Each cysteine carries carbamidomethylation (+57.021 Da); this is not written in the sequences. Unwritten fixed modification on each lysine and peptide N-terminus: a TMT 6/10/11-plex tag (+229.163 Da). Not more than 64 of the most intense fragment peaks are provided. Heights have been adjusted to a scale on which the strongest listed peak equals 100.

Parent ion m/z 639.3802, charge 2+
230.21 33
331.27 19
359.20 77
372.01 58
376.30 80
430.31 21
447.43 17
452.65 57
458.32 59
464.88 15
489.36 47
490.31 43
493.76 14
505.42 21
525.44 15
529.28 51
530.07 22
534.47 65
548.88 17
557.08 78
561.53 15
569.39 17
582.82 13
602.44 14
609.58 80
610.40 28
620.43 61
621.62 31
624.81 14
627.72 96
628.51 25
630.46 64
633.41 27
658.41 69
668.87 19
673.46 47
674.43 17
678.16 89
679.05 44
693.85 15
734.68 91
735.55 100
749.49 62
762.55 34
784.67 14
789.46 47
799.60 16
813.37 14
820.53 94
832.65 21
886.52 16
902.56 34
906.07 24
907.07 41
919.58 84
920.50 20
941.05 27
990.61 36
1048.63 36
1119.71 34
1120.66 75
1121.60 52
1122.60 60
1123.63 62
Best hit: EVAEMLK
Chance of being right: 0.99
PTMs: only the fixed ones | Theoretical neutral mass: 1276.7467 Da | Intensity explained: 35% | Bonds covered: 6 of 6 | Organism: Homo sapiens | Order not shown by the fragments: none
Peak labels:
230.21 33 unknown
331.27 19 a1
359.20 77 b1
372.01 58 unknown
376.30 80 y1
430.31 21 a2
447.43 17 unknown
452.65 57 unknown
458.32 59 b2
464.88 15 unknown
489.36 47 y2
490.31 43 unknown
493.76 14 unknown
505.42 21 unknown
525.44 15 unknown
529.28 51 b3
530.07 22 unknown
534.47 65 unknown
548.88 17 unknown
557.08 78 unknown
561.53 15 unknown
569.39 17 unknown
582.82 13 unknown
602.44 14 y3-H2O
609.58 80 unknown
610.40 28 unknown
620.43 61 y3
621.62 31 y3 iso1
624.81 14 unknown
627.72 96 unknown
628.51 25 unknown
630.46 64 parent-H2O^2+
633.41 27 unknown
658.41 69 b4
668.87 19 unknown
673.46 47 unknown
674.43 17 unknown
678.16 89 unknown
679.05 44 unknown
693.85 15 unknown
734.68 91 unknown
735.55 100 unknown
749.49 62 y4
762.55 34 unknown
784.67 14 unknown
789.46 47 b5
799.60 16 unknown
813.37 14 unknown
820.53 94 y5
832.65 21 unknown
886.52 16 unknown
902.56 34 b6
906.07 24 unknown
907.07 41 unknown
919.58 84 y6
920.50 20 y6 iso1
941.05 27 unknown
990.61 36 unknown
1048.63 36 unknown
1119.71 34 unknown
1120.66 75 unknown
1121.60 52 unknown
1122.60 60 unknown
1123.63 62 unknown

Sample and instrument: The sample originates from Homo sapiens. Enzyme: trypsin. These are CID spectra acquired on Orbitrap Fusion Lumos. The fragment scans are low resolution (about ±0.5 m/z).